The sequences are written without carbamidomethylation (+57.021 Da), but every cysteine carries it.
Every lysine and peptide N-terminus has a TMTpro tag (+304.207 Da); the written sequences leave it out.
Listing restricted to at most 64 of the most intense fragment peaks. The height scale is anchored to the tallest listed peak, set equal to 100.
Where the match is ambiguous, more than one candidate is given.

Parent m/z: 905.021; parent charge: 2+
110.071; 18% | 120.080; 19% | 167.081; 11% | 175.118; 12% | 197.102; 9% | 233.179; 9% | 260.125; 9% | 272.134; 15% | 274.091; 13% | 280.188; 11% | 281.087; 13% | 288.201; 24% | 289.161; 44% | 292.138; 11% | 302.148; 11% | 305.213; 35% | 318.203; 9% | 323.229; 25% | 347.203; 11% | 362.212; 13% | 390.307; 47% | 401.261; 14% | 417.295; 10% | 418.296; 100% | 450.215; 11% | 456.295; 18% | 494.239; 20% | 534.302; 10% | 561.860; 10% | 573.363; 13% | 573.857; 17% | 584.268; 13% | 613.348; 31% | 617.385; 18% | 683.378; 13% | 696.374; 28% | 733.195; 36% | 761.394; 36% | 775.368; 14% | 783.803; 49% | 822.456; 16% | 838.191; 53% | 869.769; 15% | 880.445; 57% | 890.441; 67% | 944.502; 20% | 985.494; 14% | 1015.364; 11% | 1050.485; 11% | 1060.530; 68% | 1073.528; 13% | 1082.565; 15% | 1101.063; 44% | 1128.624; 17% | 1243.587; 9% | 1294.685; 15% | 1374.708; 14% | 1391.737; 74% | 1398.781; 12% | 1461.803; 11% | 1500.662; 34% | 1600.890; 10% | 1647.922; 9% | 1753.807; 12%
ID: LPPVLSHPIFDNR, very high, 99%
Matched intensity: 37% | Protein match: Transcription factor p65 (RELA, Q04206) | Protein positions: 175-187
Peak annotations: Imm-H = 110.07 | Imm-F = 120.08 | y1 = 175.12 | y2-NH3 = 272.13 | y2 = 289.16 | tag ion = 305.21 | a1 = 390.31 | b1 = 418.30 | int. PVLSH = 534.30 | y12^2+ = 696.37 | y6 = 761.39 | y7-H2O = 880.45 | y8 = 985.49 | y11 = 1294.69 | y12-NH3 = 1374.71 | y12 = 1391.74

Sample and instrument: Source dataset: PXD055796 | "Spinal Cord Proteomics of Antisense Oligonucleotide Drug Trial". Derived from Homo sapiens. Digestion of the proteins employed trypsin. Setup: Orbitrap Astral, HCD.